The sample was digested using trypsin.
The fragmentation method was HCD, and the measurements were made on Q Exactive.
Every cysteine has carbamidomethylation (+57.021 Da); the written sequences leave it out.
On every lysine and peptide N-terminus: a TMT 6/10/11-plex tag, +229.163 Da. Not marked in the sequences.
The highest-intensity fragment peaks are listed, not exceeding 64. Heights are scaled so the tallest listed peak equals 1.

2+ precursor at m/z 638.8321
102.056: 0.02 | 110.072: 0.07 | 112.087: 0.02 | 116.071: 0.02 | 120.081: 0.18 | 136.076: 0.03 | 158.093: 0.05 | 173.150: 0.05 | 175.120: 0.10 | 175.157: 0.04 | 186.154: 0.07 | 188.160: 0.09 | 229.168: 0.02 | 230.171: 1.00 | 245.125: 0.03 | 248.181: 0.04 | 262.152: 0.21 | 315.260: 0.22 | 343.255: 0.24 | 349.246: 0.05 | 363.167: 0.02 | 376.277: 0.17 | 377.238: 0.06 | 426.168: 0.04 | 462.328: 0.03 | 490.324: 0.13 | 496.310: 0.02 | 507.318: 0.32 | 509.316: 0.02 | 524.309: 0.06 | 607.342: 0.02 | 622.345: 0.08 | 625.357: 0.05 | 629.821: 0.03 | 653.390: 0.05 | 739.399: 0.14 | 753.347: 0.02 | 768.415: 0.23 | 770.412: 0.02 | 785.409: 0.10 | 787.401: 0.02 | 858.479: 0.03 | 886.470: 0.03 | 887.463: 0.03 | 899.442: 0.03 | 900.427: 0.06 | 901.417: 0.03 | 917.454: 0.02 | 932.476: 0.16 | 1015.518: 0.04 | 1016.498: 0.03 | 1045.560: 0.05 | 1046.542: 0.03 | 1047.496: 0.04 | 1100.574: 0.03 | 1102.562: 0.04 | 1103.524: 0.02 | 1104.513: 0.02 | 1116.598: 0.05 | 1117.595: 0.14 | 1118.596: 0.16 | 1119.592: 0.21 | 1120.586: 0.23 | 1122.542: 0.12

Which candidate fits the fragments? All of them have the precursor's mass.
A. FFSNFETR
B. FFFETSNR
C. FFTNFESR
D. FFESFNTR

C - FFTNFESR. Matching b and y ions: 6 for A, 6 for B, 10 for C and 7 for D.

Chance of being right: 99%
Assigned peaks:
m/z 175.120: y1
m/z 262.152: y2
m/z 753.347: y6
m/z 900.427: y7
m/z 377.238: b1
m/z 524.309: b2
m/z 625.357: b3
m/z 739.399: b4
m/z 886.470: b5
m/z 1015.518: b6
m/z 158.093: y1-NH3
m/z 245.125: y2-NH3
m/z 607.342: b3-H2O
m/z 349.246: a1
m/z 496.310: a2
m/z 858.479: a5
m/z 629.821: prec-H2O++
m/z 363.167: internal FTN
m/z 102.056: imm E
m/z 112.087: imm R-NH3
m/z 120.081: imm F
m/z 230.171: whole tag